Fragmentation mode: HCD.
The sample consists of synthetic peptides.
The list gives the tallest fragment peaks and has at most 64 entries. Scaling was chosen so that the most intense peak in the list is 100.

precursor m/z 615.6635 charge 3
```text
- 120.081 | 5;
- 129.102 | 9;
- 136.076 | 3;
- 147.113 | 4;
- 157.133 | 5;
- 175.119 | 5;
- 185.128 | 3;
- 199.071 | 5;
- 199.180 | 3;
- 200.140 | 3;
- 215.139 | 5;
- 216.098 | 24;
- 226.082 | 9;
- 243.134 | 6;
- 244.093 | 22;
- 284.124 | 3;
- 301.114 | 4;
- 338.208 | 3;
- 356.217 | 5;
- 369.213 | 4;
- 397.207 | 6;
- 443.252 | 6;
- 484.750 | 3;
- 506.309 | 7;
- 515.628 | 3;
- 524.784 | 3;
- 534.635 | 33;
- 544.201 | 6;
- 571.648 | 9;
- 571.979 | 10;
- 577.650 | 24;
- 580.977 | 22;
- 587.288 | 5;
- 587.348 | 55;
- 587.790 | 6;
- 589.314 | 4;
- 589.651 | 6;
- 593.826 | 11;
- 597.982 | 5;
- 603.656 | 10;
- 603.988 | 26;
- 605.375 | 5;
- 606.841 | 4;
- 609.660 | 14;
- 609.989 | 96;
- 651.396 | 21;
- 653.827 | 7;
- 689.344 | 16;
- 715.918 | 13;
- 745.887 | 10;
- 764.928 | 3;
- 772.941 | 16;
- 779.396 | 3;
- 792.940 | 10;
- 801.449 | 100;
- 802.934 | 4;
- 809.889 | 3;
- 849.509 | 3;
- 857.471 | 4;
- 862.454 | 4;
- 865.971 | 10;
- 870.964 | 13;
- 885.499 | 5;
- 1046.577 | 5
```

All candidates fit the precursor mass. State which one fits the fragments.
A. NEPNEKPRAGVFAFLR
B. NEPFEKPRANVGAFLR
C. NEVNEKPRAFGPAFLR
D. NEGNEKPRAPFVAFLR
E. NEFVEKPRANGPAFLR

D

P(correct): 99%
Matched peaks:
- imm(F), 120.081
- y1, 175.119
- a2, 216.098
- b2-H2O, 226.082
- b2, 244.093
- b3, 301.114
- y4, 506.309
- y13 3+, 515.628
- y14 3+, 534.635
- b5, 544.201
- y15 3+, 577.650
- y10 2+, 587.348
- y5, 605.375
- p-H2O 3+, 609.660
- p-NH3 3+, 609.989
- y11 2+, 651.396
- y12 2+, 715.918
- y13 2+, 772.941
- b14 2+, 779.396
- y14-NH3 2+, 792.940
- y14 2+, 801.449
- y15 2+, 865.971